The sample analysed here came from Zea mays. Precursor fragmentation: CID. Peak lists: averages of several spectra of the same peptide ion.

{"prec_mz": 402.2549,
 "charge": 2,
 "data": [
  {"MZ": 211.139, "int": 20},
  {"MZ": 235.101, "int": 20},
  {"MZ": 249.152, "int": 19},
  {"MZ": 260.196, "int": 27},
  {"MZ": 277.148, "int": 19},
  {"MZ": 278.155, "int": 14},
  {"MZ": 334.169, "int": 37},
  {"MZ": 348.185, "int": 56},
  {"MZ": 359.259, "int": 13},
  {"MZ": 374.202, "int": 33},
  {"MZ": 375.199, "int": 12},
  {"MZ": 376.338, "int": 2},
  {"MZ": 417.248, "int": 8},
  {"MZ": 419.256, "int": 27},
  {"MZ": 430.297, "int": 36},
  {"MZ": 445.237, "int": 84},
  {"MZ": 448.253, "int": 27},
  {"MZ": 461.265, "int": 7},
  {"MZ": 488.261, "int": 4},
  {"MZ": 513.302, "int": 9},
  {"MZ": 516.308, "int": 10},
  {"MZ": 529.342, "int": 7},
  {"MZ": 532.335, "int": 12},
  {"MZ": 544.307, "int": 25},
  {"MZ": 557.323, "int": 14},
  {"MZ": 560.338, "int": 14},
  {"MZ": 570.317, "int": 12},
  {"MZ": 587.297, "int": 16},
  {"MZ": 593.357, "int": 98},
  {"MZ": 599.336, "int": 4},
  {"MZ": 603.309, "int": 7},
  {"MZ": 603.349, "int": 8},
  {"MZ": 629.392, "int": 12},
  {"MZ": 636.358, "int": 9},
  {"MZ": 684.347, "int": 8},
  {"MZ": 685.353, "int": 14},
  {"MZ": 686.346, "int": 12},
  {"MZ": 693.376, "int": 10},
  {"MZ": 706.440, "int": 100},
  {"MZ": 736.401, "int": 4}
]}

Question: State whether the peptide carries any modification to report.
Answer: Negative.

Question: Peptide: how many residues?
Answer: It contains 7 residues.

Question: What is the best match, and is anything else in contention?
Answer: PLYAVLK
Certainty: high
Other possibilities: none

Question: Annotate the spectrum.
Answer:
y6 706.440
y5 593.357
b4 445.237
int(LYA) 348.185
int(YAV) 334.169
y4 430.297
b3 374.202
y2 260.196
b5 544.307
b2 211.139
int(YA) 235.101
int(LY) 277.148
int(LY-CO) 249.152
y3 359.259
b3 iso1 375.199
a5 516.308
a4 417.248

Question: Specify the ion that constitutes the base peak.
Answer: Ion y6 is the peak at m/z 706.440: the last 6 residues (LYAVLK), charge 1+.

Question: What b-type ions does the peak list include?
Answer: b2, b3, b4 and b5.

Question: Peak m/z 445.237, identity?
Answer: The ion observed at m/z 445.237 is b4. It represents the first 4 residues (PLYA), charge 1+.